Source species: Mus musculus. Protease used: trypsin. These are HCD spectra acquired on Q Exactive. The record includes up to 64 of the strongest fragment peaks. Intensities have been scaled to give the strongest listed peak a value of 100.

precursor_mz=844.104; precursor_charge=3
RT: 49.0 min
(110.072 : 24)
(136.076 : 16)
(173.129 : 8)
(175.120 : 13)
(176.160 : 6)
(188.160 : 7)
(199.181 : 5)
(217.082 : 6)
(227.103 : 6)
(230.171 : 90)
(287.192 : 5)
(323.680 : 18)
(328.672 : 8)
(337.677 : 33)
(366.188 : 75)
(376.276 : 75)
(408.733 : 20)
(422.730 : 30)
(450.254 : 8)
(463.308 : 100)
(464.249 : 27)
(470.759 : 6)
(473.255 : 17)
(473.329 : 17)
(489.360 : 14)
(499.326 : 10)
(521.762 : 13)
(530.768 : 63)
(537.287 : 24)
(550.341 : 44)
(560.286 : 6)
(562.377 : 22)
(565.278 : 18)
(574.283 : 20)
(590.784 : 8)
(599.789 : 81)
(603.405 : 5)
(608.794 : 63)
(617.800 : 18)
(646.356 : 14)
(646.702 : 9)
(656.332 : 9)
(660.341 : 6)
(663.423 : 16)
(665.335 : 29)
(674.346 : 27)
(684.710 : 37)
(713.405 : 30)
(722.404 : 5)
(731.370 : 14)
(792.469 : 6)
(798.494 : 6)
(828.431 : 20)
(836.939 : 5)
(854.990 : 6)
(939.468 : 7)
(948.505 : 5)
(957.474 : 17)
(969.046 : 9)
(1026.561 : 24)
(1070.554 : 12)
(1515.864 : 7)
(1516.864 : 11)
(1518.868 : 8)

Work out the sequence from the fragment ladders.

Precursor record: m/z 844.104 | charge 3+ | neutral mass 2529.290 Da.

y ions in order from the C-terminus, measured from water plus a proton (19.018):
y1 376.276: +357.258 = K(+229.16)
y2 463.308: +87.032 = S
y3 550.341: +87.033 = S
y4 713.405: +163.064 = Y
y5 828.431: +115.026 = D
y6 957.474: +129.043 = E
y7 1070.554: +113.080 = L/I
From the final y ion to the whole peptide (MH+): 1459.74 = an open gap

The b-ion series, read from the N-terminus, with a start of 1.007 (one proton):
b1 287.192: +286.185 = G with the terminal +229.16
b2 450.254: +163.062 = Y
b3 537.287: +87.033 = S
b4 674.346: +137.059 = H
b5 731.370: +57.024 = G

Given the precursor mass, the b ion at 731.370 and the y ion at 1070.554 break bonds that are 729.38 apart: an open gap

That gives [+229.1629]-GYSHG<729.38>LEDYSSK[+229.1629]; these steps do not settle the rest. I and L are not distinguished.

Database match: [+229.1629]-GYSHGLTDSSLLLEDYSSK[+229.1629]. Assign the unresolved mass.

- LTDSSLL: calculated 729.391, observed 729.38
Calculated mass 2529.300 Da; observed 2529.290 Da.

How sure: fairly high, 90%
Interpreted peaks: {"463.308": "y2", "230.171": "intact tag", "376.276": "y1", "366.188": "b5^2+", "530.768": "b8^2+", "608.794": "b10-H2O^2+", "550.341": "y3", "337.677": "b4^2+", "713.405": "y4", "422.730": "b6^2+", "665.335": "b11-H2O^2+", "464.249": "b7-H2O^2+", "674.346": "b4", "537.287": "b3", "110.072": "imm(H)", "574.283": "b9^2+", "828.431": "y5", "617.800": "b10^2+", "565.278": "b9-H2O^2+", "473.255": "b7^2+", "957.474": "y6", "136.076": "imm(Y)", "731.370": "b5", "646.356": "a4", "521.762": "b8-H2O^2+", "1070.554": "y7", "656.332": "b4-H2O", "328.672": "b4-H2O^2+", "450.254": "b2", "939.468": "y6-H2O", "217.082": "TD internal", "287.192": "b1"}